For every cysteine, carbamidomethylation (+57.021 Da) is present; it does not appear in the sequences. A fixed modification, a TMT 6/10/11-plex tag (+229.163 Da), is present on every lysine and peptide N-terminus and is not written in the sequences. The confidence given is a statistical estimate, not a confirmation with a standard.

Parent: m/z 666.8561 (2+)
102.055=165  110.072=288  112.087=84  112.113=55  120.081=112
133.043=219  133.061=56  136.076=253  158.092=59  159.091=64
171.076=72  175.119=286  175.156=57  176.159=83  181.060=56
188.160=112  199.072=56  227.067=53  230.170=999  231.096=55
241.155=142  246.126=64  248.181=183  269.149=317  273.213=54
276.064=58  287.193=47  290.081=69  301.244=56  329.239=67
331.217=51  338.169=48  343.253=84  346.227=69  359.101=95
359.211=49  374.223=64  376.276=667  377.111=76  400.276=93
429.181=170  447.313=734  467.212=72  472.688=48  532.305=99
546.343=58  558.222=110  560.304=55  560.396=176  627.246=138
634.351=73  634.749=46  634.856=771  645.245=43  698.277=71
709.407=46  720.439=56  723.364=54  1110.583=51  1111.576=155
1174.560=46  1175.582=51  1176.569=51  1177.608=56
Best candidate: GSWYSM[Oxidation]K
Match probability: 0.95
PTMs: oxidation on M6
Calculated monoisotopic mass: 1331.6950 Da
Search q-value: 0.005
Precursor neutral mass: 1331.698 Da
Residues whose order the peaks leave open: S5-M6
Fragment annotation: 136.08: imm Y, 159.09: imm W, 230.17: tag ion, 287.19: b1, 346.23: a2, 374.22: b2, 376.28: y1, 532.31: a3, 546.34: y3-CH4SO, 560.30: b3, 634.86: precursor-CH4SO(2+), 709.41: y4-CH4SO, 723.36: b4

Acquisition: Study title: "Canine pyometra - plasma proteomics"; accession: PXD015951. Sample from Canis lupus familiaris. Sample conditions: material: blood plasma. The proteins had been digested by trypsin. The instrument in this experiment was Q Exactive Plus.